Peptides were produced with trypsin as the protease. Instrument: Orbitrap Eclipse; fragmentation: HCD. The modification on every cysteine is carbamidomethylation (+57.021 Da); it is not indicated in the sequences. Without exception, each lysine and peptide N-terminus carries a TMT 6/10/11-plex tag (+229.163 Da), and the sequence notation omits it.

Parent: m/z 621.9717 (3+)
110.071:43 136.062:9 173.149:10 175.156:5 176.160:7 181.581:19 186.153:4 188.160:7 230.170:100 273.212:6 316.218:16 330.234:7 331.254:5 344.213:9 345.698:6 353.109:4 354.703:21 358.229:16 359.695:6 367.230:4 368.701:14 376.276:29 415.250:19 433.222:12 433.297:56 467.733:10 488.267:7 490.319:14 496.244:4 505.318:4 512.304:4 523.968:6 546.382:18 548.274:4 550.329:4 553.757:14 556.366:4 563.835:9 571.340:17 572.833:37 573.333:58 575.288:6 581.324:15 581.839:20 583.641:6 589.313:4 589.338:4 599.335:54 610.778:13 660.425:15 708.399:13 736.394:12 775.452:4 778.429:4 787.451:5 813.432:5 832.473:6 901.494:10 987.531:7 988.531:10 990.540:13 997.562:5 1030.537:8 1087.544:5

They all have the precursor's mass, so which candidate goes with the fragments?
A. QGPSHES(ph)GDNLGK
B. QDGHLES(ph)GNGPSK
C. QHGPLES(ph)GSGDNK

A: QGPSHES(ph)GDNLGK.

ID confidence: 99%
Explained peaks: 110.071 [immonium H] | 230.170 [intact tag] | 330.234 [a1] | 358.229 [b1] | 359.695 [b5-H2O 2+] | 368.701 [b5 2+] | 376.276 [y1] | 415.250 [b2] | 433.222 [b6 2+] | 433.297 [y2] | 467.733 [b7-H3PO4 2+] | 496.244 [b8-H3PO4 2+] | 512.304 [b3] | 546.382 [y3] | 553.757 [b9-H3PO4 2+] | 571.340 [a4] | 581.324 [b4-H2O] | 589.313 [prec-H3PO4 3+] | 599.335 [b4] | 610.778 [b10-H3PO4 2+] | 660.425 [y4] | 708.399 [a5] | 736.394 [b5] | 775.452 [y5] | 832.473 [y6] | 901.494 [y7-H3PO4] | 1030.537 [y8-H3PO4]